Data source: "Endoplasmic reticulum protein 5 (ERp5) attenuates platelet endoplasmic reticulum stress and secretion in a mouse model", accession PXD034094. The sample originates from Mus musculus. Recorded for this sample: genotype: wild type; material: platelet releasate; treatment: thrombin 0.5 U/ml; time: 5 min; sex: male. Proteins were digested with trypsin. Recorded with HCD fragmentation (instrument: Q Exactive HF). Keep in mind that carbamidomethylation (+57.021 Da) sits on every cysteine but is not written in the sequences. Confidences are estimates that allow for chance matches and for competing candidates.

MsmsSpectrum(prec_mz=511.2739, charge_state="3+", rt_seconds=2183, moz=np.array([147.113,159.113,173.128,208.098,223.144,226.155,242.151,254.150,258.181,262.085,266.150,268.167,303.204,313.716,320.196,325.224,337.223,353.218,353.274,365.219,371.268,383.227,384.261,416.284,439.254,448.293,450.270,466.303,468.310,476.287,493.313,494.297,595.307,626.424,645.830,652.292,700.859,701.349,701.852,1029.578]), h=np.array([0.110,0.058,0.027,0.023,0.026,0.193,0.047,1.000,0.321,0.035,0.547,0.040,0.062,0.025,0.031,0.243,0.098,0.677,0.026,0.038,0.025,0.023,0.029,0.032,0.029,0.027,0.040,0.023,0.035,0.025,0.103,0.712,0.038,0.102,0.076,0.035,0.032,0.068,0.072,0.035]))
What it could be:
* LQTCCDKPLLK(+27.99)K: 40%
Observed mass: 1530.800 Da
Annotated peaks: 147.11 is y1, 242.15 is b2, 303.20 is y2, 313.72 is y5^2, 416.28 is y3, 595.31 is y9^2, 626.42 is y5, 645.83 is y10^2, 700.86 is y11-18^2, 701.35 is y11-17^2, 701.85 is y11-17^2 M+1, 1029.58 is y8